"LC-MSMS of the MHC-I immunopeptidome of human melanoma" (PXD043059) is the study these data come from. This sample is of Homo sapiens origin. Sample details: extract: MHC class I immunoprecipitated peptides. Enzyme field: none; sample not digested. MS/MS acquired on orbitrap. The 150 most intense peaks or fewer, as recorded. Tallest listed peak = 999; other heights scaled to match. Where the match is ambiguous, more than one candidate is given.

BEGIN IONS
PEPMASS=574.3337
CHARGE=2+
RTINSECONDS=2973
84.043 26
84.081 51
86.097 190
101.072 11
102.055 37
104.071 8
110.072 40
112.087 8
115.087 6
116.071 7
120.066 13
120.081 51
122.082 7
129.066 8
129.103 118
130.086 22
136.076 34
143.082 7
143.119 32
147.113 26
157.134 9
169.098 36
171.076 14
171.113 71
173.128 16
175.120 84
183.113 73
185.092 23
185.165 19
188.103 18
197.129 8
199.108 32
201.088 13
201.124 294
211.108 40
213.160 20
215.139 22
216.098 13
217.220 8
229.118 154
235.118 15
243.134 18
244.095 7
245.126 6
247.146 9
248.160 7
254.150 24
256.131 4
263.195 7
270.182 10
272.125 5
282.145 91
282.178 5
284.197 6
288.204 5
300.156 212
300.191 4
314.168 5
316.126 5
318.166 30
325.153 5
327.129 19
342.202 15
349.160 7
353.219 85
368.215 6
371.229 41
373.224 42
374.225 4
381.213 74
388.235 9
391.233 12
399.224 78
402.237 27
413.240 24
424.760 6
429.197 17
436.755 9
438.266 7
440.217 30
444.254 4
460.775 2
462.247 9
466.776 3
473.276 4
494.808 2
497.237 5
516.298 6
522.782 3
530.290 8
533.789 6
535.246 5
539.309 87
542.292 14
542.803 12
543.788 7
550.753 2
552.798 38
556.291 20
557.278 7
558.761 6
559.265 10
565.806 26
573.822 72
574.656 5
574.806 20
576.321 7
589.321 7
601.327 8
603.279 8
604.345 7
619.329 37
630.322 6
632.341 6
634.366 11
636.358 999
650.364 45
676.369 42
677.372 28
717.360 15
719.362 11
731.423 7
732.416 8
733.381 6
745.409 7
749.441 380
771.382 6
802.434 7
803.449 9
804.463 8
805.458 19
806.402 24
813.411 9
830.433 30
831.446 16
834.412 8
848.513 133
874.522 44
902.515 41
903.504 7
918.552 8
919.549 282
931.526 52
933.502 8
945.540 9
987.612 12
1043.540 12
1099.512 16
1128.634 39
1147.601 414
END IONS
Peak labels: y5 636.358 | y6 749.441 | a2 201.124 | y8 919.549 | b3 300.156 | immonium L/I 86.097 | b2 229.118 | y7 848.513 | b3-18 282.145 | y4 539.309 | y1 175.120 | b4 399.224 | b4-18 381.213 | VA internal 171.113 | y8-17 902.515 | a4 371.229 | immonium H 110.072 | b2-18 211.108 | a1 102.055 | y5-17 619.329 | VA-28 internal 143.119 | immonium E-18 84.043 | VL internal 213.160 | VL-28 internal 185.165 | PH internal 235.118 | VAV internal 270.182 | LPHN internal 462.247 | immonium R-17 112.087 | y6-17 732.416 | PHN internal 349.160 | AVL internal 284.197 | y7^2 424.760 | y2 288.204
Proposed peptides: {"EVAVLPHNIR": "secure, 99%"}
Modifications: none
Theoretical neutral mass: 1146.6509 Da
Intensity explained: 60%
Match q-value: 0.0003
From protein: Protein RRP5 homolog (PDCD11, Q14690)
Neutral mass: 1146.653 Da
Residues the ladder does not order: E1-V2, H7-N8